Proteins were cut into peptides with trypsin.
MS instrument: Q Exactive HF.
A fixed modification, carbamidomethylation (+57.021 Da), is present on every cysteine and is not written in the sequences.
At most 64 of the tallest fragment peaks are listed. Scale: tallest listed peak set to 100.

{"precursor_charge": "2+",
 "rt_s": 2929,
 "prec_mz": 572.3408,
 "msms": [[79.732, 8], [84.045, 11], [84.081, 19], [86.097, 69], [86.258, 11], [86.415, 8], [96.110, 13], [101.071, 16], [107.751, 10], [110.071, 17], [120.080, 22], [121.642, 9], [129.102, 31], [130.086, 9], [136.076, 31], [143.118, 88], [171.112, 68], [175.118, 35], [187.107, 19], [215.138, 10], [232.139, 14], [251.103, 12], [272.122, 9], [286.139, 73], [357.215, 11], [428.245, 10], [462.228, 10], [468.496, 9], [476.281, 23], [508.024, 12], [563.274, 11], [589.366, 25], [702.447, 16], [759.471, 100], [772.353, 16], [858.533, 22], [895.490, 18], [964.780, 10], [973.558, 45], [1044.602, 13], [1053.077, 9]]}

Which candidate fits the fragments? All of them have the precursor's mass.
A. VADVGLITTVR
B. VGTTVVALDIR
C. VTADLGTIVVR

VADVGLITTVR, choice A. A count of matched b and y ions gives 10 for A, 2 for B and 2 for C.

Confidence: 0.99
Assigned peaks: 86.097 immonium L/I | 143.118 a2 | 171.112 b2 | 175.118 y1 | 215.138 IT internal | 272.122 DVG internal | 286.139 b3 | 476.281 y4 | 589.366 y5 | 702.447 y6 | 759.471 y7 | 858.533 y8 | 973.558 y9 | 1044.602 y10